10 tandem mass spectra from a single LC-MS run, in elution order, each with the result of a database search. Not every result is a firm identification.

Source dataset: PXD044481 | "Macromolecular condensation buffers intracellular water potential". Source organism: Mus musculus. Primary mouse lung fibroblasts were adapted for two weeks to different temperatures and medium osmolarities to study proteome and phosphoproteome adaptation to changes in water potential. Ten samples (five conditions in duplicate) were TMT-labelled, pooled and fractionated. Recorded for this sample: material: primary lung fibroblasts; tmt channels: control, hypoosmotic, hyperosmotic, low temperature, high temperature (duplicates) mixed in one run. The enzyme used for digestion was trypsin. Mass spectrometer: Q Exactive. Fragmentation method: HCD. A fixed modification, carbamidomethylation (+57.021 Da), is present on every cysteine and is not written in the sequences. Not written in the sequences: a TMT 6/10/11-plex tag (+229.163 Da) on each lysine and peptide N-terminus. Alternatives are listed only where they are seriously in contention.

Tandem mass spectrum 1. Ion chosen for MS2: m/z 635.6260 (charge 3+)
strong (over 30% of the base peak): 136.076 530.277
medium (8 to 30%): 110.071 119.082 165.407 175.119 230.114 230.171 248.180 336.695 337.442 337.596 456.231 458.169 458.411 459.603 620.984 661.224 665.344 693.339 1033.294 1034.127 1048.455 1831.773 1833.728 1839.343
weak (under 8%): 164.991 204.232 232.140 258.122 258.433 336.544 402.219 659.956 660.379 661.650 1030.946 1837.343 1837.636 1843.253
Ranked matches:
1) DGQYYPDDQHSHGR picked at isotope +1, 90%
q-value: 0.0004
Marked peaks:
136.08 → imm(Y)
530.28 → b3
693.34 → b4
110.07 → imm(H)
175.12 → y1
230.17 → whole tag
456.23 → y4
1048.46 → y9
665.34 → a4
232.14 → y2
402.22 → b2

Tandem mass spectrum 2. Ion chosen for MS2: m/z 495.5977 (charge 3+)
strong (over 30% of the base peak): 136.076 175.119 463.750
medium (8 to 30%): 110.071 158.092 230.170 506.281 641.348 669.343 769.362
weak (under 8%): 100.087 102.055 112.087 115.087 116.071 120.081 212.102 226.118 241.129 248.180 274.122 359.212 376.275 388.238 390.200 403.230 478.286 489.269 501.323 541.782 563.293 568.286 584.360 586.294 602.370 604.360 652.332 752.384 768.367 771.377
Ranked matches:
1) LSSSSSAAPQYR picked at isotope +2, 40%
Marked peaks:
175.12 → y1
136.08 → imm(Y)
230.17 → whole tag
158.09 → y1-NH3
112.09 → imm(R-NH3)
604.36 → b4
563.29 → y4

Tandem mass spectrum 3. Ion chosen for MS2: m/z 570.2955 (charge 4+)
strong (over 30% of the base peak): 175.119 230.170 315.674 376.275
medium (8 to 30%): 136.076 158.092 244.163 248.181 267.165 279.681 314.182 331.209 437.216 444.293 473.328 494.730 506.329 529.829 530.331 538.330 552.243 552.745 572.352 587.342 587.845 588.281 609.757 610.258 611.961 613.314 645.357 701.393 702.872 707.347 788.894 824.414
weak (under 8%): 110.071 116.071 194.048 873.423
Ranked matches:
1) REDAGDDDDKEGAIGVR picked at isotope +2, 99%
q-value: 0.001
Marked peaks:
315.67 → b3 2+
175.12 → y1
230.17 → whole tag
437.22 → b6 2+
572.35 → y6
530.33 → y8 2+ M+1
613.31 → b3-NH3
529.83 → y8 2+
494.73 → b7 2+
158.09 → y1-NH3
552.75 → b8 2+ M+1
587.85 → y9 2+ M+1
610.26 → b9 2+ M+1
331.21 → y3
552.24 → b8 2+
701.39 → y7
587.34 → y9 2+
314.18 → y3-NH3
609.76 → b9 2+
444.29 → y4
873.42 → b6

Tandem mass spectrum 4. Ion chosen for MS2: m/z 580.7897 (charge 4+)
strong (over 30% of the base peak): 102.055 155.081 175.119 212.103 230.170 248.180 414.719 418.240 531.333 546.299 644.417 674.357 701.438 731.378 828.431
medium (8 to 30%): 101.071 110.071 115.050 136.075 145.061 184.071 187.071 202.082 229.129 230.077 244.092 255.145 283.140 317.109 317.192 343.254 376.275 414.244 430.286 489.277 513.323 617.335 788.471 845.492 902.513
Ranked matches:
1) LSTLGSGGESGGDGSPGGAGATAAR picked at isotope +1, 99%
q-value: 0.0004
Marked peaks:
828.43 → y10
731.38 → y9
531.33 → b3
546.30 → y6
414.72 → y10 2+
644.42 → b4
175.12 → y1
701.44 → b5
212.10 → internal PGG
230.17 → whole tag
155.08 → internal PG
674.36 → y8
102.06 → imm(E)
418.24 → y4
145.06 → internal GS
343.25 → b1
513.32 → b3-H2O
902.51 → b8
187.07 → internal GE
788.47 → b6
430.29 → b2
283.14 → internal PGGA
115.05 → internal GG
845.49 → b7
317.19 → y3
317.11 → internal SGGD
617.34 → y7
202.08 → internal GSG
230.08 → internal GGD
489.28 → y5
184.07 → internal GSG-H2O
229.13 → y2-NH3
244.09 → internal GGE

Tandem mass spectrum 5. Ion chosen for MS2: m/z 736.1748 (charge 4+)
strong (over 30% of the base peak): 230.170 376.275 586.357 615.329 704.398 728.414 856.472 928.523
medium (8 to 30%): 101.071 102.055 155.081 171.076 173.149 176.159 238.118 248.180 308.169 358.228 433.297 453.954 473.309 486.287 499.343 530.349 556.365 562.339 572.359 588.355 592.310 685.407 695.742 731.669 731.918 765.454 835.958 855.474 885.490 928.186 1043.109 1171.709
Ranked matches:
1) QQELQPSGESKVPEKPDK picked at isotope +1, 99%
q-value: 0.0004
Marked peaks:
230.17 → whole tag
376.28 → y1
856.47 → b5
615.33 → b3
586.36 → y6 2+
728.41 → b4
588.36 → y3
358.23 → b1
1043.11 → y13 2+
101.07 → imm(Q)
1171.71 → y6
695.74 → y13 3+
835.96 → b11 2+
102.06 → imm(E)
731.67 → parent-NH3 4+
486.29 → b2
885.49 → b12 2+
473.31 → y4 2+
731.92 → parent-NH3 4+ M+1
572.36 → y9 3+

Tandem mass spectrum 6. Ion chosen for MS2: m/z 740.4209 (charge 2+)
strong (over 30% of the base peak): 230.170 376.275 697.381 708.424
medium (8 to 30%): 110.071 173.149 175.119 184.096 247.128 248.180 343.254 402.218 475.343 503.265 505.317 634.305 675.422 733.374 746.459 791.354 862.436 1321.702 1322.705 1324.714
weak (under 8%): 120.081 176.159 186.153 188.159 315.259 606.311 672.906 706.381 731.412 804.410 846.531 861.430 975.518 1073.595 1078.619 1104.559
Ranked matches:
1) GDTMVAGLEK picked at isotope +1, 99%
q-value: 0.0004
Marked peaks:
230.17 → whole tag
376.28 → y1
402.22 → b2
634.31 → b4
503.27 → b3
746.46 → y5
675.42 → y4
733.37 → b5
505.32 → y2
862.44 → b7 M+1
804.41 → b6
861.43 → b7
606.31 → a4

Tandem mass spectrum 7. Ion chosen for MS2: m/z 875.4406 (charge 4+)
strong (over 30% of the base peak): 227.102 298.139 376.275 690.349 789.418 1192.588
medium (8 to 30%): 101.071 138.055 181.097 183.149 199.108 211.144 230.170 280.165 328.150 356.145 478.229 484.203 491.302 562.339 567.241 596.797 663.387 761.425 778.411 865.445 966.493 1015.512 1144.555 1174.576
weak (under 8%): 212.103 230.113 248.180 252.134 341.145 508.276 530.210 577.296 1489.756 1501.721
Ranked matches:
1) ETTEVPEEQTQPLPEAPTVPETSDTADK picked at isotope +1, 99%
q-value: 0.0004
Marked peaks:
789.42 → b5
227.10 → internal PE
690.35 → b4
376.28 → y1
298.14 → internal PEA
1192.59 → y9
199.11 → internal PT
491.30 → y2
230.17 → whole tag
562.34 → y3
663.39 → y4
356.15 → internal PEE
181.10 → internal PT-H2O
484.20 → internal PEEQ
596.80 → y9 2+
865.45 → y6
966.49 → y7
1144.56 → b8
1015.51 → b7
183.15 → internal PL-CO
328.15 → internal PET
778.41 → y5
761.43 → a5
1174.58 → y9-H2O
211.14 → internal PL
101.07 → imm(Q)
508.28 → internal PLPEA
1501.72 → b11
530.21 → internal PETSD
230.11 → internal QT
212.10 → internal QT-H2O
1489.76 → y12

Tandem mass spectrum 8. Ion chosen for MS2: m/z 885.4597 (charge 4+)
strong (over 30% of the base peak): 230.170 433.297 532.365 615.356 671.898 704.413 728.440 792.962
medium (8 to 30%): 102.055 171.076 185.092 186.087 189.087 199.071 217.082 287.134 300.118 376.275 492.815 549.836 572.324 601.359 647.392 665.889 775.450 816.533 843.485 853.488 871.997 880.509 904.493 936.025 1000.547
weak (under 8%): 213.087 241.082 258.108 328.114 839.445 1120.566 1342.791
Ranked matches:
1) TKQPANMILETGQESETTSEEAGDVGK picked at isotope +1, 99%
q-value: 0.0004
Marked peaks:
433.30 → y2
671.90 → b8 2+
792.96 → b10 2+
704.41 → y5
615.36 → b7 2+
728.44 → b9 2+
532.37 → y3
230.17 → whole tag
775.45 → y6
549.84 → b6 2+
376.28 → y1
843.49 → b11 2+
217.08 → internal ES
647.39 → y4
936.03 → b13 2+
171.08 → internal TS-H2O
1000.55 → b14 2+
904.49 → y7
102.06 → imm(E)
199.07 → internal ES-H2O
816.53 → b3
287.13 → internal TGQ
872.00 → b12 2+
186.09 → internal AN
189.09 → internal TS
492.82 → b5 2+
1120.57 → y9
258.11 → internal QE
1342.79 → b8

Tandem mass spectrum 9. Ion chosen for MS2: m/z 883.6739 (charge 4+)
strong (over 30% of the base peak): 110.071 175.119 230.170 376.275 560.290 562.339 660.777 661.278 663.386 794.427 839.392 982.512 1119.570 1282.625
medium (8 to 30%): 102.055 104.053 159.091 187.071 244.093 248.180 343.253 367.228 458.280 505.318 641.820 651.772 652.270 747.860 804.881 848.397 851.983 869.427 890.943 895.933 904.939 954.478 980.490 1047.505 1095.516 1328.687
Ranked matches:
1) HGVCWIHYPDGGSLVGEVNEDGEMTGEK picked at isotope +1, 98%
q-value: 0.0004
Marked peaks:
562.34 → y3
663.39 → y4
376.28 → y1
230.17 → whole tag
794.43 → y5
1282.63 → b8
839.39 → b13-H2O 2+
110.07 → imm(H)
982.51 → b6
560.29 → b7 2+
1119.57 → b7
904.94 → b14 2+
848.40 → b13 2+
641.82 → b8 2+
505.32 → y2
187.07 → internal GE
895.93 → b14-H2O 2+
1047.51 → b17 2+
102.06 → imm(E)
980.49 → y7
244.09 → internal NE
104.05 → imm(M)
869.43 → b5
747.86 → b10 2+
1095.52 → y8
159.09 → imm(W)
954.48 → b15 2+
367.23 → b1
804.88 → b12 2+

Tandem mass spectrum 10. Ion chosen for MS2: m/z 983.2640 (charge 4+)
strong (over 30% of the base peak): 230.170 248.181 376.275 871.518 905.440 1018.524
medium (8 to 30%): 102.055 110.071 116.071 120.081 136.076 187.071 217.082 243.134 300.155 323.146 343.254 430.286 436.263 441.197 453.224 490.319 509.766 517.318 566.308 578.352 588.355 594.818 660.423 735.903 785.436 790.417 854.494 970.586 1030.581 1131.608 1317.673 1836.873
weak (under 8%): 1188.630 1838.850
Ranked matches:
1) TVSASDDLLGEIESELLSAEFAEGHQVPNGLNK picked at isotope +2, 90%
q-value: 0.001
Marked peaks:
871.52 → y6
905.44 → b7
230.17 → whole tag
1018.52 → b8
376.28 → y1
1131.61 → b9
490.32 → y2
1317.67 → b11
970.59 → y7
300.16 → internal LGE
120.08 → imm(F)
110.07 → imm(H)
660.42 → y4
588.36 → b4
243.13 → internal EI
102.06 → imm(E)
790.42 → b6
430.29 → b2
187.07 → internal GE
854.49 → y6-NH3
323.15 → internal GHQ
217.08 → internal ES
436.26 → y6 2+
517.32 → b3
1188.63 → b10